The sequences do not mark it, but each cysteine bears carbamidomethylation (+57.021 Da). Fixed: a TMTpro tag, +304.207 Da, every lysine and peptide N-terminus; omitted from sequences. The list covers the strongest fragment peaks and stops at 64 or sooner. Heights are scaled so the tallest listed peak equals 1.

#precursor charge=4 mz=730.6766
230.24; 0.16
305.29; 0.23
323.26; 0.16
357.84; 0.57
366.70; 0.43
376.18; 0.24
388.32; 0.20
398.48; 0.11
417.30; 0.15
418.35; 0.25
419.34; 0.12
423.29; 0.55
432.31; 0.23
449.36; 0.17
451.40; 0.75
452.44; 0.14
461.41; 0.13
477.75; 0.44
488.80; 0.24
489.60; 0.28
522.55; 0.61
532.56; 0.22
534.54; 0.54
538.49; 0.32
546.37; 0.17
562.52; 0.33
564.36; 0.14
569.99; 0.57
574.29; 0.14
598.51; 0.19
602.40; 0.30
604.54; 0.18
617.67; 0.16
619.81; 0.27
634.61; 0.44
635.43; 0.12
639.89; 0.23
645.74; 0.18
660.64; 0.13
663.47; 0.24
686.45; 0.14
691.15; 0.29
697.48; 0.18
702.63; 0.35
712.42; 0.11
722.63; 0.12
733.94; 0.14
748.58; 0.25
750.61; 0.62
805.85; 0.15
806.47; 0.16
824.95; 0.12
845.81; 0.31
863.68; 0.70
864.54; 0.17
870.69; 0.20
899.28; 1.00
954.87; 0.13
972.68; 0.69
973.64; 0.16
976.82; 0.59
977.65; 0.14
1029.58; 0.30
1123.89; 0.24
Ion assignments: 451.40 -> y_1; 522.55 -> y_2; 954.87 -> y_3; 634.61 -> y_6²⁺; 691.15 -> y_7²⁺; 748.58 -> y_8²⁺; 806.47 -> y_9²⁺; 870.69 -> y_10²⁺; 899.28 -> y_11²⁺; 972.68 -> y_12²⁺; 1029.58 -> y_13²⁺; 824.95 -> y_17³⁺; 449.36 -> b_2; 562.52 -> b_3; 663.47 -> b_4; 750.61 -> b_5; 863.68 -> b_6; 976.82 -> b_7; 1123.89 -> b_8; 534.54 -> a_3; 722.63 -> a_5; 452.44 -> y_1 M+1; 864.54 -> b_6 M+1; 977.65 -> b_7 M+1
Sequences that fit: {"SGITSLLFGEDDLEALKAK": "99%"}
Modified residues: only the fixed ones
Elemental formula: C113[13C]21H222N24[15N]6O40
Matched intensity: 49%
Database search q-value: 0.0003
Protein: Small G protein signaling modulator 3 (Sgsm3, Q8VCZ6)
Protein positions: 406-424
Taxon: Mus musculus

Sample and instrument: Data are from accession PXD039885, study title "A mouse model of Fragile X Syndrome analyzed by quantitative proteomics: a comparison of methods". Derived from Mus musculus. The sample: material: cerebellum; tmt mix: wild type and Fmr1 knockout. The proteins had been digested by trypsin. Fragmentation: HCD; instrument: Orbitrap Eclipse. Fragments were measured at unit resolution, so match them within 0.5 m/z.